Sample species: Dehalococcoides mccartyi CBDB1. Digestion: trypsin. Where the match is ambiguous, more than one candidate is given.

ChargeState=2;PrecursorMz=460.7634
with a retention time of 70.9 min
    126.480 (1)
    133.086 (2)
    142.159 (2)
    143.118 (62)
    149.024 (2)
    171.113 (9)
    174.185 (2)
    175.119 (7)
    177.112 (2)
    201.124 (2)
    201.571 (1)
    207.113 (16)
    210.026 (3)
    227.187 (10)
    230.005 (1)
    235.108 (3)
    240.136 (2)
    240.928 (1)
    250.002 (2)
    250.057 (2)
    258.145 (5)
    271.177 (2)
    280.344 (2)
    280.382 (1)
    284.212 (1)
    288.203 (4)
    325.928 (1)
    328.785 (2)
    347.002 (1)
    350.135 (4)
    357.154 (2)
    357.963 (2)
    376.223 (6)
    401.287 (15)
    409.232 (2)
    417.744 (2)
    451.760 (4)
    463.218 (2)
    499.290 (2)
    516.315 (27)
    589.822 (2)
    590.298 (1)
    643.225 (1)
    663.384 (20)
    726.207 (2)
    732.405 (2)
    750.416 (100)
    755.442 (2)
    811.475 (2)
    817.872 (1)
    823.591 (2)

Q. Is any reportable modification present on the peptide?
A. No.

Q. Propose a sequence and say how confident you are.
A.
1. GISFDIIR: 99%

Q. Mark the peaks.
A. [(750.42, "y6+"), (143.12, "a2+"), (516.32, "y4+"), (663.38, "y5+"), (207.11, "internal SF-CO"), (401.29, "y3+"), (171.11, "b2+"), (175.12, "y1+"), (258.15, "b3+"), (451.76, "parent-H2O++"), (350.14, "internal SFD"), (288.20, "y2+"), (235.11, "internal SF"), (732.41, "y6-H2O+"), (271.18, "y2-NH3+"), (463.22, "internal ISFD"), (499.29, "y4-NH3+"), (240.14, "b3-H2O+"), (201.12, "internal IS")]

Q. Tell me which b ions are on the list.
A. b2 and b3.